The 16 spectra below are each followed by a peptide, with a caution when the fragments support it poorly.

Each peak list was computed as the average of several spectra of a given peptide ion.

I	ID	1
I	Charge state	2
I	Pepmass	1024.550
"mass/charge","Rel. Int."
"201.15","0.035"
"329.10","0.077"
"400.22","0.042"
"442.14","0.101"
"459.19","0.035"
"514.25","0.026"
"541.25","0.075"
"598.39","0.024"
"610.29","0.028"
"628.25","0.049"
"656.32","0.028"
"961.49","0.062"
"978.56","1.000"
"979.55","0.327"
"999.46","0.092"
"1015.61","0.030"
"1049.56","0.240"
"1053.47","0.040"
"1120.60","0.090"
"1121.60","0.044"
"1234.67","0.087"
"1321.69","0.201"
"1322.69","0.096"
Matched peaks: 329.10 (a4) | 400.22 (a5) | 541.25 (b6) | 961.49 (y10-NH3) | 978.56 (y10) | 979.55 (y10 isotope) | 999.46 (b10) | 1015.61 (precursor-H2O 2+) | 1049.56 (y11) | 1053.47 (b11-NH3) | 1120.60 (y12) | 1121.60 (y12 isotope) | 1234.67 (y13) | 1321.69 (y14) | 1322.69 (y14 isotope)
Peptide call: AAVDALWSNAAPPAAPSGIIR (strong)

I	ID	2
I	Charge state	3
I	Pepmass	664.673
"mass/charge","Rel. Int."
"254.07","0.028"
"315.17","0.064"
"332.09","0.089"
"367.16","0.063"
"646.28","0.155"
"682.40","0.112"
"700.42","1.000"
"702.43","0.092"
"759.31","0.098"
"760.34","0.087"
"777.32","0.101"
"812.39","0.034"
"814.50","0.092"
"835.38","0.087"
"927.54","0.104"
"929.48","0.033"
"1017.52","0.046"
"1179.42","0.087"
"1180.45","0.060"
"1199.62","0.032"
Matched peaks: 332.09 (b3-H2O) | 646.28 (b6-H2O) | 682.40 (y6-H2O) | 700.42 (y6) | 702.43 (b13-H2O 2+) | 759.31 (b7-H2O or b14-H2O 2+) | 777.32 (b7) | 927.54 (y8) | 1179.42 (b11) | 1180.45 (b11 isotope)
Peptide call: EGYEGQISSNNIEIGIIR (weak)

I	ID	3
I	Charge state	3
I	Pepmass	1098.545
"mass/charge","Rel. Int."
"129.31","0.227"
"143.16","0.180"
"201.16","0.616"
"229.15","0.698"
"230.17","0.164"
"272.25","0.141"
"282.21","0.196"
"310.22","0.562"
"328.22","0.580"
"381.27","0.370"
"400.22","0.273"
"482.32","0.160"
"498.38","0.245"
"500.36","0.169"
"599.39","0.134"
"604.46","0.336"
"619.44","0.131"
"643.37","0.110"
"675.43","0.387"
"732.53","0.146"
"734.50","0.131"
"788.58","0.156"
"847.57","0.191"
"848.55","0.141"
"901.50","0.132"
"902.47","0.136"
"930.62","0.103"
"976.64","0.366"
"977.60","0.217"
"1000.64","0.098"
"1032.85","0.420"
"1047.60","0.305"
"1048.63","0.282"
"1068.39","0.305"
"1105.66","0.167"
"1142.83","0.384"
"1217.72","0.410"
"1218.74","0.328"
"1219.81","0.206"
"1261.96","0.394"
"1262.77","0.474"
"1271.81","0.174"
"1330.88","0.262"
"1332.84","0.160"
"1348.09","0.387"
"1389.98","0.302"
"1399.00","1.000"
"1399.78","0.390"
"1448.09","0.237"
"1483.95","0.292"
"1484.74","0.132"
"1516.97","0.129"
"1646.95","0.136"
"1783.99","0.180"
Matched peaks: 201.16 (a2) | 229.15 (b2) | 310.22 (b3-H2O) | 328.22 (b3) | 381.27 (b4-H2O) | 498.38 (b5) | 599.39 (b6) | 604.46 (y6) | 675.43 (y7) | 788.58 (y8) | 901.50 (a10) | 976.64 (y10) | 977.60 (y10 isotope) | 1032.85 (y21 2+) | 1047.60 (y11) | 1068.39 (y22 2+) | 1217.72 (y13) | 1218.74 (y13 isotope) | 1261.96 (y26 2+) | 1330.88 (y14) | 1348.09 (y28 2+) | 1399.00 (y29 2+) | 1448.09 (y30 2+) | 1483.95 (y31 2+) | 1516.97 (y16)
Peptide call: EVVAVTGDGTN[Deamidated]DAPALHEADIGLAMGIAGTEVAK (very strong)

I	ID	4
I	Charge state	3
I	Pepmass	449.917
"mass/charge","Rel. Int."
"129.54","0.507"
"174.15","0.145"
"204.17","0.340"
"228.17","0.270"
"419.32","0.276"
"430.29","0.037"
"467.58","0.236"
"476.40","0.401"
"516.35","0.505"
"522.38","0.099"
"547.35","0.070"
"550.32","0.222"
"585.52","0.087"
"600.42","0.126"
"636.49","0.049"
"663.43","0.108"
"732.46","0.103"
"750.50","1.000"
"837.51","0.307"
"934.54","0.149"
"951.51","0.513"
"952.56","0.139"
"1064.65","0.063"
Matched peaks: 204.17 (y2) | 419.32 (y8 2+) | 467.58 (y9-H2O 2+) | 476.40 (y9 2+) | 516.35 (y5) | 522.38 (b10 2+) | 636.49 (y6-NH3) | 732.46 (y7-H2O) | 750.50 (y7) | 837.51 (y8) | 934.54 (y9-NH3) | 951.51 (y9) | 952.56 (y9 isotope) | 1064.65 (y10)
Peptide call: ALVLNSPHNPTGK (very strong)

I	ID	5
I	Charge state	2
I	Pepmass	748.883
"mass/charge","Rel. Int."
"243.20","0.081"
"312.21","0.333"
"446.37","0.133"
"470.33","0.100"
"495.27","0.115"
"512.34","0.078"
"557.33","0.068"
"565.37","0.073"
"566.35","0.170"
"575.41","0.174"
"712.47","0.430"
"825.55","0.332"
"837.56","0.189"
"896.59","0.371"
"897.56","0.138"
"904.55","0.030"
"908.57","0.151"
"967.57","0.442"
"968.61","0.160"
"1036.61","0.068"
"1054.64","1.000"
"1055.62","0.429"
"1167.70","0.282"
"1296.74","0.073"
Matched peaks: 312.21 (b3-H2O) | 446.37 (y4) | 512.34 (b5-H2O) | 557.33 (y5-H2O) | 575.41 (y5) | 712.47 (y6) | 825.55 (y7) | 896.59 (y8) | 897.56 (y8 isotope) | 904.55 (b9-H2O) | 967.57 (y9) | 968.61 (y9 isotope) | 1036.61 (y10-H2O) | 1054.64 (y10) | 1055.62 (y10 isotope) | 1167.70 (y11) | 1296.74 (y12)
Peptide call: EAEISAALHEDLAK (very strong)

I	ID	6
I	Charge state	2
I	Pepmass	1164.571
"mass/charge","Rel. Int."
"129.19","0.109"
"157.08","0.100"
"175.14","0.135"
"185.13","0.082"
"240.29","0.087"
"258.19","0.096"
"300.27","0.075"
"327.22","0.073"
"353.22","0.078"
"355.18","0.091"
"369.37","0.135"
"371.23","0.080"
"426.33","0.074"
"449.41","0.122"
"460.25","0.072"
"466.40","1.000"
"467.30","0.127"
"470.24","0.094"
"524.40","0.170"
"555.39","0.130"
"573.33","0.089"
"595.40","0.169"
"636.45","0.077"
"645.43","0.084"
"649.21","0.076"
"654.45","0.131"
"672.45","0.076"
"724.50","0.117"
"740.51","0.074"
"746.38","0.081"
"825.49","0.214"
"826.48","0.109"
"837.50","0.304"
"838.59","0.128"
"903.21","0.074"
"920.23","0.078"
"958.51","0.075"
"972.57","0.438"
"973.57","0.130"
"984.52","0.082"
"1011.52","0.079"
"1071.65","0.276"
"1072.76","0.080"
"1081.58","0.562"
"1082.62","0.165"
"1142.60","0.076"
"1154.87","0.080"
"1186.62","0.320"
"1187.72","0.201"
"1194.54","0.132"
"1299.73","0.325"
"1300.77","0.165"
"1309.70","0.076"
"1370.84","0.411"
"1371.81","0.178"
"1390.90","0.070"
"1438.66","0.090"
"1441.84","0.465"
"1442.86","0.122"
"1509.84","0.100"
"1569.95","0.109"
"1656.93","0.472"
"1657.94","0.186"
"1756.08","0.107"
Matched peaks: 157.08 (a2 or y1-H2O) | 175.14 (y1) | 185.13 (b2) | 300.27 (b3) | 369.37 (y3) | 449.41 (y4-NH3) | 466.40 (y4) | 467.30 (y4 isotope) | 555.39 (b6-H2O) | 573.33 (b6) | 595.40 (y5) | 654.45 (b7-H2O) | 672.45 (b7) | 724.50 (y6) | 825.49 (y7) | 826.48 (y7 isotope) | 920.23 (y17-H2O 2+) | 958.51 (b10) | 972.57 (y8) | 973.57 (y8 isotope) | 1011.52 (b11-H2O) | 1071.65 (y9) | 1142.60 (b12) | 1186.62 (y10) | 1187.72 (y10 isotope) | 1299.73 (y11) | 1300.77 (y11 isotope) | 1370.84 (y12) | 1371.81 (y12 isotope) | 1441.84 (y13) | 1442.86 (y13 isotope) | 1569.95 (y14) | 1656.93 (y15) | 1657.94 (y15 isotope) | 1756.08 (y16)
Peptide call: ALDN[Deamidated]GTVSQAALDVFTEEPPPR (very strong)

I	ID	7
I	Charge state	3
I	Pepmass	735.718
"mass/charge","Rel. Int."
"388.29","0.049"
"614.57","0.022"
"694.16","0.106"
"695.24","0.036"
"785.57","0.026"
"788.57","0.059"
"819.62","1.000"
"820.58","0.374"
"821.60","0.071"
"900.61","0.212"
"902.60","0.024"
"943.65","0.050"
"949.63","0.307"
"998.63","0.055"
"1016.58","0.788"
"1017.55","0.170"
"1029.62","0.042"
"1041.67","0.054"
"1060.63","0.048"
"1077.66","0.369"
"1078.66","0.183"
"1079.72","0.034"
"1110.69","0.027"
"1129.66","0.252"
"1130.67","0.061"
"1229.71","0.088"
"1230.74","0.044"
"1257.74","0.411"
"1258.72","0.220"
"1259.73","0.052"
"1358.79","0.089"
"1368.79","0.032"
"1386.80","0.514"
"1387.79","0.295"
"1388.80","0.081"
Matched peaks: 694.16 (b12 2+) | 785.57 (a7) | 819.62 (y7) | 820.58 (y7 isotope) | 900.61 (b8) | 998.63 (b9-NH3) | 1060.63 (y9-NH3) | 1077.66 (y9) | 1078.66 (y9 isotope) | 1110.69 (b10-H2O) | 1229.71 (a11) | 1257.74 (b11) | 1258.72 (b11 isotope) | 1358.79 (a12) | 1368.79 (b12-H2O) | 1386.80 (b12) | 1387.79 (b12 isotope)
Peptide call: DLLRVDTSDLEEFAELLAR (weak)

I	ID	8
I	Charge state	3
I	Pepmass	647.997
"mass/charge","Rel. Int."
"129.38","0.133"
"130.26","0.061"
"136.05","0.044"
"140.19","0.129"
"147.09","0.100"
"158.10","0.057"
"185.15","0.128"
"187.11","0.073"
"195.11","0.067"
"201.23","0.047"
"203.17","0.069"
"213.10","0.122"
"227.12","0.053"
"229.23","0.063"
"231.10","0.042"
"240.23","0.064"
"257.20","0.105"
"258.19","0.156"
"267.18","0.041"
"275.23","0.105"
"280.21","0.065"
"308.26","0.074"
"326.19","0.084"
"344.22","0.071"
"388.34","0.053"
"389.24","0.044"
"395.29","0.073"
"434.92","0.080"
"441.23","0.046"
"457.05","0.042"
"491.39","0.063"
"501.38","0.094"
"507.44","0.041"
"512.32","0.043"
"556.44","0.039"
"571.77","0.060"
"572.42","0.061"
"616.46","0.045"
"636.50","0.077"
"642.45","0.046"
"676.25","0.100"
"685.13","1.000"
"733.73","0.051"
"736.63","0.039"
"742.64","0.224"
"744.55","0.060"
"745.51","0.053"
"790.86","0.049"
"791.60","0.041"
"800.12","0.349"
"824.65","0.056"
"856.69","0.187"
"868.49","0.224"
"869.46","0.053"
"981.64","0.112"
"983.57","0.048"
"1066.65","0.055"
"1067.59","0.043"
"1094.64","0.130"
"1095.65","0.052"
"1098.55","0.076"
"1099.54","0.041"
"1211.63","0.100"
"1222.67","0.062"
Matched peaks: 147.09 (y1) | 203.17 (a2) | 213.10 (b2-H2O) | 231.10 (b2) | 257.20 (y2-H2O) | 258.19 (y2-NH3) | 275.23 (y2) | 326.19 (b3-H2O) | 344.22 (b3) | 388.34 (y3) | 441.23 (b4-H2O) | 501.38 (y4) | 507.44 (y9 2+) | 616.46 (y5) | 636.50 (y11 2+) | 676.25 (y12-H2O 2+ or y12-NH3 2+) | 685.13 (y12 2+) | 742.64 (y13 2+) | 744.55 (y7) | 800.12 (y14 2+) | 856.69 (y15 2+)
Peptide call: ETLDDPEERLGADIIQK (very strong)

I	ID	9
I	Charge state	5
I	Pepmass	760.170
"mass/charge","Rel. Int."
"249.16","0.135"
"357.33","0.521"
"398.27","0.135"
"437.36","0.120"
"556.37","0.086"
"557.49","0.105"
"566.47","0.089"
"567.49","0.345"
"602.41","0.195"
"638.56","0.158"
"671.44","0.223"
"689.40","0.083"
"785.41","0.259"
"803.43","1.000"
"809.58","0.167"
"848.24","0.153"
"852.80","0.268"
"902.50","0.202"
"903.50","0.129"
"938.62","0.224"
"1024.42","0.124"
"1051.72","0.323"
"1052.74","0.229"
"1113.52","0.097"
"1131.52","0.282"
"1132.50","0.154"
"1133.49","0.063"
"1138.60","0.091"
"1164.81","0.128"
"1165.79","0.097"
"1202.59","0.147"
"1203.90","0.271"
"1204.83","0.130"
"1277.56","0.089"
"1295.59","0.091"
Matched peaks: 249.16 (b2-H2O) | 357.33 (y3) | 398.27 (b3) | 566.47 (b10 2+) | 567.49 (y5) | 602.41 (b5) | 689.40 (b6) | 785.41 (b7-H2O) | 803.43 (b7) | 809.58 (y7) | 852.80 (y15 2+) | 902.50 (b8) | 903.50 (b8 isotope) | 938.62 (y8) | 1024.42 (y18 2+) | 1051.72 (y9) | 1052.74 (y9 isotope) | 1113.52 (b10-H2O) | 1131.52 (b10) | 1132.50 (b10 isotope) | 1138.60 (b20-H2O 2+) | 1164.81 (y10) | 1165.79 (y10 isotope) | 1203.90 (y21 2+) | 1277.56 (b11-NH3)
Peptide call: EHMGFSNVNDYPPM[Oxidation]DTLELSSDHLIENKPLPLK (strong)

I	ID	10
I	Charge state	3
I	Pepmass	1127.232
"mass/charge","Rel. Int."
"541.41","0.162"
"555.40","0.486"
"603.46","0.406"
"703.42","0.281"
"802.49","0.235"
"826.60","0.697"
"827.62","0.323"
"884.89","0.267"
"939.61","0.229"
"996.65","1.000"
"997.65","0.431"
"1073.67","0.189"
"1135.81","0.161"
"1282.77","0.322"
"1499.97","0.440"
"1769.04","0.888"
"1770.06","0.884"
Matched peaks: 555.40 (y5) | 703.42 (b8-H2O) | 826.60 (y8) | 827.62 (y8 isotope) | 884.89 (y18 2+) | 939.61 (y9) | 996.65 (y10) | 997.65 (y10 isotope) | 1073.67 (b12-H2O) | 1499.97 (y15) | 1769.04 (y18) | 1770.06 (y18 isotope)
Peptide call: AFATDASGAEVAYGQTAPTAAFDVAGITGIHASLK (weak)

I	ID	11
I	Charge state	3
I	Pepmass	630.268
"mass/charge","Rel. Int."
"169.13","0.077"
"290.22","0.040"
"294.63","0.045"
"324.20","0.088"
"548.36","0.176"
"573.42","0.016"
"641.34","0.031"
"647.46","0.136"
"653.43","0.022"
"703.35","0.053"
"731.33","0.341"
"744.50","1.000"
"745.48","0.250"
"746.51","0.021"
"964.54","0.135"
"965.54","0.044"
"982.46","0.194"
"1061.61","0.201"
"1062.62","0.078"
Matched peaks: 324.20 (b3) | 548.36 (y4) | 647.46 (y5) | 703.35 (a6) | 731.33 (b6) | 744.50 (y6) | 745.48 (y6 isotope) | 964.54 (y8) | 965.54 (y8 isotope) | 982.46 (b9) | 1061.61 (y9) | 1062.62 (y9 isotope)
Peptide call: DHASC[Carbamidomethyl]C[Carbamidomethyl]PPGYPVC[Carbamidomethyl]NVR (very strong)

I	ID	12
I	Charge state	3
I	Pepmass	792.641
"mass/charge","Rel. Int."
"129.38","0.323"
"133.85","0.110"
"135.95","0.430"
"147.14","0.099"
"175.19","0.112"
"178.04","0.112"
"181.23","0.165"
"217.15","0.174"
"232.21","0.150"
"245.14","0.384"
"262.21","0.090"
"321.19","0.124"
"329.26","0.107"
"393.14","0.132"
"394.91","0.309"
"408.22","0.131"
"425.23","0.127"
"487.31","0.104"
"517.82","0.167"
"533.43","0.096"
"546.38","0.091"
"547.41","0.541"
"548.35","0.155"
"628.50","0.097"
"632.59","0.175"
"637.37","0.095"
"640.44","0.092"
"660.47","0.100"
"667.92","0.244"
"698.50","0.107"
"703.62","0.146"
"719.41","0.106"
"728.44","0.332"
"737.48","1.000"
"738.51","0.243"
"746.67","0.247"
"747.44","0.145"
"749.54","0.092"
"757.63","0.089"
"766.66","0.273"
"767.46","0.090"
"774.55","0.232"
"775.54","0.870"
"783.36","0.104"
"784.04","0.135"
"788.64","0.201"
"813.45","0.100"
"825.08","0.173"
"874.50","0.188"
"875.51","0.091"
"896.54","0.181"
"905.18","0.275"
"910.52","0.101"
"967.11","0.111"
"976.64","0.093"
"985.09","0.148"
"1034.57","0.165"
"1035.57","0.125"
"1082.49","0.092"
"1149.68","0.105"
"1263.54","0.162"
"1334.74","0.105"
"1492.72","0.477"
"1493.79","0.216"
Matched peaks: 175.19 (y1) | 217.15 (a2) | 245.14 (b2) | 262.21 (y2) | 408.22 (b3) | 425.23 (y3) | 517.82 (y8 2+) | 632.59 (y10 2+) | 640.44 (y5) | 667.92 (y11 2+) | 703.62 (y12 2+) | 719.41 (y6-H2O) | 728.44 (b5) | 737.48 (y6) | 738.51 (y6 isotope) | 775.54 (y14 2+) | 825.08 (y15 2+) | 874.50 (y7) | 875.51 (y7 isotope) | 905.18 (y16 2+) | 910.52 (b16-H2O 2+) | 976.64 (b17 2+) | 985.09 (y17 2+) | 1034.57 (y8) | 1035.57 (y8 isotope) | 1149.68 (y9) | 1263.54 (y10) | 1334.74 (y11) | 1492.72 (y13) | 1493.79 (y13 isotope)
Peptide call: DEYC[Carbamidomethyl]C[Carbamidomethyl]VGSAANN[Deamidated]C[Carbamidomethyl]HPTNYSR (strong); or DEYC[Carbamidomethyl]C[Carbamidomethyl]VGSAAN[Deamidated]NC[Carbamidomethyl]HPTNYSR (very weak)
These differ only in where the modification sits.
From protein: Alpha-amylase/trypsin inhibitor (P13867)

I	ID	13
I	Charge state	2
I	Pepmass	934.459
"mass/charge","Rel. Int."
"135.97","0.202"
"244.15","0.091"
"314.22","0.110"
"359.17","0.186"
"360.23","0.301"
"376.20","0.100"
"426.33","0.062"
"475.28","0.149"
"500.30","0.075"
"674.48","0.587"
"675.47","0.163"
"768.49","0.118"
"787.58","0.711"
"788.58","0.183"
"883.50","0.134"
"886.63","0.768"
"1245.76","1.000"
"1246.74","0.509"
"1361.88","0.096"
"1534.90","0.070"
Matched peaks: 135.97 (imm Y) | 674.48 (y6) | 675.47 (y6 isotope) | 787.58 (y7) | 788.58 (y7 isotope) | 883.50 (b8) | 886.63 (y8) | 1245.76 (y11) | 1246.74 (y11 isotope) | 1534.90 (y14)
Peptide call: DMSSSDPYVVLTLGQQK (strong)

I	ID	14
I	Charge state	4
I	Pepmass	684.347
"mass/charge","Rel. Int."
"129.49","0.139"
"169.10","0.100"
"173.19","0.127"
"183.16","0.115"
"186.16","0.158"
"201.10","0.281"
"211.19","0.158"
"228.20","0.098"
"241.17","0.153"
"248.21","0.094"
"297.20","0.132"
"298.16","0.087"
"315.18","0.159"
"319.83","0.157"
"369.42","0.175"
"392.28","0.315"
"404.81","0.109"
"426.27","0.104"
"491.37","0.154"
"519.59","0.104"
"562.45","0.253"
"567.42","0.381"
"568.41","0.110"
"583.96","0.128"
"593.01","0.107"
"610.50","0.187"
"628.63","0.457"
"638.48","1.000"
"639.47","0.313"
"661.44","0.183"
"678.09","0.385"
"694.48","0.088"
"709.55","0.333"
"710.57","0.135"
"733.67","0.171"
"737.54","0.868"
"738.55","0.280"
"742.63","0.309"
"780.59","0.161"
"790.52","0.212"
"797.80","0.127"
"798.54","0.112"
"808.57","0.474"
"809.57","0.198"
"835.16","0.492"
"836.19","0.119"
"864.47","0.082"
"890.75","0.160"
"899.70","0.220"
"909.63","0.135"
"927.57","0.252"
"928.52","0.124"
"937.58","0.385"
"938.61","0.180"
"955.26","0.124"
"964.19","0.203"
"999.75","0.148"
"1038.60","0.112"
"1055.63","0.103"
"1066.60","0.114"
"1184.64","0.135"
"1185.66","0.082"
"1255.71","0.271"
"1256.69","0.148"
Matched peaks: 211.19 (b2-NH3) | 228.20 (b2) | 248.21 (y2) | 297.20 (a3) | 319.83 (b6 2+) | 369.42 (b7 2+) | 392.28 (y4) | 404.81 (b8 2+) | 491.37 (y5) | 562.45 (y6 or b11 2+) | 567.42 (b5) | 568.41 (b5 isotope) | 593.01 (y11 2+) | 628.63 (y12 2+) | 638.48 (b6) | 639.47 (b6 isotope) | 661.44 (y7) | 678.09 (y13 2+) | 709.55 (a7) | 737.54 (b7) | 738.55 (b7 isotope) | 742.63 (y14 2+) | 780.59 (a8) | 790.52 (y8) | 808.57 (b8) | 809.57 (b8 isotope) | 835.16 (y16 2+) | 899.70 (y17 2+) | 909.63 (a9 or y9-H2O) | 927.57 (y9) | 928.52 (y9 isotope) | 937.58 (b9) | 938.61 (b9 isotope) | 964.19 (y18 2+ or b18-H2O 2+) | 999.75 (y19 2+) | 1038.60 (y10-NH3 or a10) | 1055.63 (y10) | 1066.60 (b10) | 1184.64 (y11) | 1185.66 (y11 isotope) | 1255.71 (y12) | 1256.69 (y12 isotope)
Peptide call: ARPLEAVAEEGQEVAEQHEVAVGSTK (very strong)

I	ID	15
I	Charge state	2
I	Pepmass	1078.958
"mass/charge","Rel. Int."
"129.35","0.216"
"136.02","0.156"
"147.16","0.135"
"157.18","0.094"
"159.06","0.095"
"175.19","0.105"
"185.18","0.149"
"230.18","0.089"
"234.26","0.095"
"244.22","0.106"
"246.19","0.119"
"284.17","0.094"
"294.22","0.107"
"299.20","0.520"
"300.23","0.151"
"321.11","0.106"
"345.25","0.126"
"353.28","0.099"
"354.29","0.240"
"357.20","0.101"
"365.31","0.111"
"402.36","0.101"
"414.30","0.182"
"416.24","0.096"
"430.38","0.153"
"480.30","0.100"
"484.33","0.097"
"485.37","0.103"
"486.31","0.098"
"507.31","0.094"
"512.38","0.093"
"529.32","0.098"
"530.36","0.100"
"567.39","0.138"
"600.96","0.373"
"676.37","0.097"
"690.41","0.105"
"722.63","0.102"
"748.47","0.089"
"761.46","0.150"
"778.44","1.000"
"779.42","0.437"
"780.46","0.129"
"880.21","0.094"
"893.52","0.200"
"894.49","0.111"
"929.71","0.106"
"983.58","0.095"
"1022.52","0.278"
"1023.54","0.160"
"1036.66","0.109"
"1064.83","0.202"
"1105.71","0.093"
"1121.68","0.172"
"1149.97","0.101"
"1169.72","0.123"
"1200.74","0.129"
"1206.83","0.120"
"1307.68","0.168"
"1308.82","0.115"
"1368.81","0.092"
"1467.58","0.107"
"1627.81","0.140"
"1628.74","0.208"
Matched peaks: 147.16 (y1) | 157.18 (a2) | 159.06 (imm W) | 185.18 (b2) | 294.22 (y2) | 300.23 (b3) | 365.31 (y3) | 414.30 (b4-NH3) | 480.30 (y4) | 512.38 (b5-H2O) | 530.36 (b5) | 567.39 (y5) | 690.41 (b6) | 761.46 (y7-NH3) | 778.44 (y7) | 779.42 (y7 isotope) | 893.52 (y8) | 894.49 (y8 isotope) | 929.71 (y15 2+) | 1022.52 (y9) | 1023.54 (y9 isotope) | 1121.68 (y10) | 1307.68 (y11) | 1308.82 (y11 isotope) | 1467.58 (y12) | 1627.81 (y13)
Peptide call: ALN[Deamidated]MVC[Carbamidomethyl]C[Carbamidomethyl]WVEDPNSDAFK (very strong)

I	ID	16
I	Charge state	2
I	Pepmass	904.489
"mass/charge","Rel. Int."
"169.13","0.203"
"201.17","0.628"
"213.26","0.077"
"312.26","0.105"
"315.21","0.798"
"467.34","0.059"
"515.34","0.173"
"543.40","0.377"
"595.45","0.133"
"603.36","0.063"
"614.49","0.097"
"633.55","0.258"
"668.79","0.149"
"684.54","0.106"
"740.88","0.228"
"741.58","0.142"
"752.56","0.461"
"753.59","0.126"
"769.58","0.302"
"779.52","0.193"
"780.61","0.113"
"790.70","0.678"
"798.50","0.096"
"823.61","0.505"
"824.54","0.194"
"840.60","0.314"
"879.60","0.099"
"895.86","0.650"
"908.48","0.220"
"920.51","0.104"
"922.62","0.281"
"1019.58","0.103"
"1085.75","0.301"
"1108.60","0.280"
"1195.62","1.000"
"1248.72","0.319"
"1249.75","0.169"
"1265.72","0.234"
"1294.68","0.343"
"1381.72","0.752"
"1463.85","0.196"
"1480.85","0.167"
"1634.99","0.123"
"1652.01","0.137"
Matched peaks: 201.17 (a2) | 515.34 (a6) | 543.40 (b6 or y4) | 633.55 (y10 2+) | 740.88 (y13 2+) | 752.56 (y6-NH3) | 753.59 (y6-NH3 isotope) | 769.58 (y6) | 790.70 (y14 2+) | 823.61 (y7-NH3) | 824.54 (y7-NH3 isotope) | 840.60 (y7) | 895.86 (precursor-H2O 2+) | 922.62 (y8-NH3) | 1248.72 (y10-NH3) | 1249.75 (y10-NH3 isotope) | 1265.72 (b12 or y10) | 1463.85 (y13-NH3) | 1480.85 (y13)
Peptide call: DIVGSAYYVAPEVLRR (strong)
From protein: Calcium-dependent protein kinase 2 (CPK2, P49101)

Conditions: The sample originates from Zea mays. Which fragmentation method? HCD. Fragment m/z values are accurate only to about 0.5.